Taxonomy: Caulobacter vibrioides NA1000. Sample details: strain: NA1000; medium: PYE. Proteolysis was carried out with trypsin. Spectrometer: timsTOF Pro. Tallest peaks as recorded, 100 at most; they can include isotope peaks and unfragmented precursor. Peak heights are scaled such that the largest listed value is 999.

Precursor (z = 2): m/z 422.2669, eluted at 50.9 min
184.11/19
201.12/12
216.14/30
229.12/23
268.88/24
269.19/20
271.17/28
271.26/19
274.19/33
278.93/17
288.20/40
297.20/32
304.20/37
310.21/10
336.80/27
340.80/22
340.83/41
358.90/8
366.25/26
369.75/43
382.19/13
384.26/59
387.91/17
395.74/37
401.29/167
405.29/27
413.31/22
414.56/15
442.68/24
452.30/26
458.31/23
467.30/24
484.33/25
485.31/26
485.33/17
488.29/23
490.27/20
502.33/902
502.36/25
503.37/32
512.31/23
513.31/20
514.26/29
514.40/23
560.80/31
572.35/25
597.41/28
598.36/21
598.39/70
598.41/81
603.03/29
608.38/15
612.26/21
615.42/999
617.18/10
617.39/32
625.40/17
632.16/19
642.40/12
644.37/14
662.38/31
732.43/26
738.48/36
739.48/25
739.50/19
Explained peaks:
288.20  y(2)
401.29  y(3)
502.33  y(4)
615.42  y(5)
229.12  b(2)
271.17  y(2)-NH3
384.26  y(3)-NH3
484.33  y(4)-H2O
485.31  y(4)-NH3
597.41  y(5)-H2O
598.39  y(5)-NH3
201.12  a(2)
485.33  y(4)-H2O 13C
Best match: DLLTLLR 0.98
Mods: none
Calculated monoisotopic mass: 842.5226 Da
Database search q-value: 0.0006
Precursor neutral mass: 842.519 Da